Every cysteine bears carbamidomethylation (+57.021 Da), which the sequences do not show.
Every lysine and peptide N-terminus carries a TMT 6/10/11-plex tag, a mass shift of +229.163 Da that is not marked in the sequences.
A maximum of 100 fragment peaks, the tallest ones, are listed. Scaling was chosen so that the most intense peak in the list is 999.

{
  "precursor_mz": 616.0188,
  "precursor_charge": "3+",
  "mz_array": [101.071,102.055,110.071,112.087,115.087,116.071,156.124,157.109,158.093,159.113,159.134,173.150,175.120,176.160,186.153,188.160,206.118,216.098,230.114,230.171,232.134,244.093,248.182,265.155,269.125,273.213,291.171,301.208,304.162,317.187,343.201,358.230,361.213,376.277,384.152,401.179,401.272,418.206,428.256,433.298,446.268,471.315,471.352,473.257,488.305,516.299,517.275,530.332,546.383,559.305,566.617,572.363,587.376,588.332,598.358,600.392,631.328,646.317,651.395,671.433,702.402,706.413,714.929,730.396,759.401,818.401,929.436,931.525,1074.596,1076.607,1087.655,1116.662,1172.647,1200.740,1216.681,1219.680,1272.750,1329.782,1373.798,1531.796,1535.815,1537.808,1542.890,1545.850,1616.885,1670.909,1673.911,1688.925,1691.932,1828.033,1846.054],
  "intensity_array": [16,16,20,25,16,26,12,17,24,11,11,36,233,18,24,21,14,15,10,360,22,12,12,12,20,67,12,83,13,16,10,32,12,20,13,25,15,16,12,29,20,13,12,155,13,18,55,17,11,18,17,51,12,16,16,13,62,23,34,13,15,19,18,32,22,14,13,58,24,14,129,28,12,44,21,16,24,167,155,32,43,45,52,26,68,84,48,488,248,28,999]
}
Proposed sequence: AGDTGVKLEVNER, 99%
Modified residues: only the fixed ones | Chemical formula: C73[13C]8H138N20[15N]2O26 | Error: -0.9 ppm | Intensity explained: 60% | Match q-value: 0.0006 | Protein match: Huntingtin-interacting protein 1 (HIP1, O00291) | Residues: 810-822 | Taxon: Homo sapiens | Precursor neutral mass: 1845.035 Da
Peak annotations:
  102.055 E immonium
  112.087 R-NH3 immonium
  157.109 y(1)-H2O
  158.093 y(1)-NH3
  175.120 y(1)
  230.171 cleaved tag
  273.213 a(1)
  301.208 b(1)
  304.162 y(2)
  358.230 b(2)
  401.179 y(3)-NH3
  418.206 y(3)
  473.257 b(3)
  517.275 y(4)
  600.392 int. KLE
  631.328 b(5)
  646.317 y(5)
  702.402 a(6)
  706.413 b(10)-NH3++
  714.929 b(10)++
  730.396 b(6)
  759.401 y(6)
  1087.655 b(7)
  1116.662 y(7)
  1200.740 b(8)
  1272.750 y(9)
  1329.782 b(9)
  1373.798 y(10)
  1542.890 b(11)
  1545.850 y(12)
  1846.054 parent

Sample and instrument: The analysed material came from Homo sapiens. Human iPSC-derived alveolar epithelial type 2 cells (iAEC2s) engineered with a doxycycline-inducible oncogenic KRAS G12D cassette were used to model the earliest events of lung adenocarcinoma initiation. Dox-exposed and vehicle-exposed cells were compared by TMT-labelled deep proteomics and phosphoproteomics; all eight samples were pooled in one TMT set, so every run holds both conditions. Sample conditions: strain: iPSC line with NKX2-1 GFP and SFTPC tdTomato reporters; material: iPSC-derived alveolar epithelial type 2 cells; genotype: doxycycline-inducible KRAS G12D in AAVS1; extract: whole proteome; tmt mix: doxycycline vs vehicle. The digesting enzyme was trypsin. The data come from Q Exactive HF-X. The software merged each recognised isotope cluster into one peak at charge 1.